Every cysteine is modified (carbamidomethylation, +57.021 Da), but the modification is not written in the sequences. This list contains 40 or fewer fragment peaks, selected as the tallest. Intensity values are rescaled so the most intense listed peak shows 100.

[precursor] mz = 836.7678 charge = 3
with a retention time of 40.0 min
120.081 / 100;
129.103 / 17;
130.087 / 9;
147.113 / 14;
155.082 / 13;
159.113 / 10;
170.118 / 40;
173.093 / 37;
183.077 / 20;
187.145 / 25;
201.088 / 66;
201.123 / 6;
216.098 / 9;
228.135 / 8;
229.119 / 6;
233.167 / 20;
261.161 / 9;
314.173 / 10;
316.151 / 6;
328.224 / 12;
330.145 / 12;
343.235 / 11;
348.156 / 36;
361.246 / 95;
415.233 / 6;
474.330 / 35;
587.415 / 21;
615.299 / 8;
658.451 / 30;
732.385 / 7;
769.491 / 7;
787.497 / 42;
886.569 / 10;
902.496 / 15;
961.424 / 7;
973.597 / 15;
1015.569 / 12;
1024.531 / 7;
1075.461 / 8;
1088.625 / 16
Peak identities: {"147.113": "y1", "361.246": "y2", "474.330": "y3", "587.415": "y4", "658.451": "y5", "787.497": "y6", "886.569": "y7", "973.597": "y8", "1088.625": "y9", "1024.531": "y18^2", "201.088": "b2", "348.156": "b3", "129.103": "y1-H2O", "130.087": "y1-NH3", "343.235": "y2-H2O", "769.491": "y6-H2O", "183.077": "b2-H2O", "330.145": "b3-H2O", "173.093": "a2", "201.123": "internal SL", "216.098": "internal NT", "228.135": "internal LN", "229.119": "internal LD", "233.167": "internal FL-CO", "261.161": "internal FL", "314.173": "internal EAL", "316.151": "internal DSL", "328.224": "internal IK(+86.04)", "120.081": "F immonium"}
Possible sequences: {"EAFLNTEDKGDSLDSVEALIK(+86.04)K": "strong"}
Modified residues: hydroxyisobutyrylation on K21; Molecular formula: C109H178N26O41; Theoretical neutral mass: 2507.2643 Da; Error: +6.9 ppm; Bonds covered: 12 of 21; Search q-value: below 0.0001; Protein match: Spectrin alpha chain, non-erythrocytic 1 (Sptan1, P16546); Position in protein: 1465-1486; Organism: Mus musculus; Precursor neutral mass: 2507.282 Da; Order not fixed by the main ion series: E1-A2, N5-L13

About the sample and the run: This one is from Mus musculus. For digestion, trypsin was used. Instrument: Q Exactive Plus; fragmentation: HCD.